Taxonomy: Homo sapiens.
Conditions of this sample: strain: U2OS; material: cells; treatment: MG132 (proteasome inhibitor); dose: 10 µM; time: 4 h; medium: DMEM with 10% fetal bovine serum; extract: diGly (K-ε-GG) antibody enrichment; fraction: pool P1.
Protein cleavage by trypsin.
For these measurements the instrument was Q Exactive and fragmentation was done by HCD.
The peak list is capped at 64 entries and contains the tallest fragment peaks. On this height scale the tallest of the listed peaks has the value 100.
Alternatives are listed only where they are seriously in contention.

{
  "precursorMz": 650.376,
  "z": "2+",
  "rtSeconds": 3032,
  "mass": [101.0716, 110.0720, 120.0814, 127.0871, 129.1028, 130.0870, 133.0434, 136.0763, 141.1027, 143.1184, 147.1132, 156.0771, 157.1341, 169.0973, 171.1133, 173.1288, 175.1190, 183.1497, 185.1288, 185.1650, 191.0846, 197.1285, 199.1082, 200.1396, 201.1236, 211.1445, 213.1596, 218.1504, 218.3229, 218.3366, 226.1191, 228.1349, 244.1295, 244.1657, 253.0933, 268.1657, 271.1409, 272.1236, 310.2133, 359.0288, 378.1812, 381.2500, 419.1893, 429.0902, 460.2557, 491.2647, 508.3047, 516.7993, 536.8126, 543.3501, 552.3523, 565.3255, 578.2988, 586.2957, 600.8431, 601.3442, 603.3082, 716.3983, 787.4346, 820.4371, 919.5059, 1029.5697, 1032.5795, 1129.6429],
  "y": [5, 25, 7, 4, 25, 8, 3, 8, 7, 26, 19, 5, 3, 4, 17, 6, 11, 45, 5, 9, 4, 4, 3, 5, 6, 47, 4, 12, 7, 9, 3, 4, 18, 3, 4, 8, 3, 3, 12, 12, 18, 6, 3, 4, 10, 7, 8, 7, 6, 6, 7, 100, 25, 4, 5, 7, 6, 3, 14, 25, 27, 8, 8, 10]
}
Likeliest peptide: VAPLVK[GG]SLC[Carbamidomethyl]AK (very strong)
PTMs: a diglycine remnant of ubiquitin on K6 and carbamidomethylation on C9
Elemental formula: C57H102N16O16S
Theoretical neutral mass: 1298.7380 Da
Matched intensity: 69%
Bond coverage: 10 of 10
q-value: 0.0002
Source protein: Fatty acid desaturase 3 (FADS3, Q9Y5Q0)
Residues: 400-410
Protein's organism: Homo sapiens
Neutral mass: 1298.737 Da
Peak annotations: {"129.10": "y_1-H2O", "130.09": "y_1-NH3", "133.04": "immonium C(cam)", "141.10": "int AP-CO", "143.12": "a_2", "147.11": "y_1", "169.10": "int AP", "171.11": "b_2", "183.15": "int PL-CO", "185.17": "int LV-CO", "200.14": "y_2-H2O", "201.12": "y_2-NH3", "211.14": "int PL", "213.16": "int LV", "218.15": "y_2", "268.17": "b_3", "310.21": "int PLV", "378.18": "y_3", "381.25": "b_4", "460.26": "y_7(2+)", "491.26": "y_4", "516.80": "y_8(2+)", "552.35": "int PLVK[GG]", "565.33": "y_9(2+)", "578.30": "y_5", "600.84": "y_10(2+)", "601.34": "y_10(2+) M+1", "820.44": "y_6", "919.51": "y_7", "1129.64": "y_9"}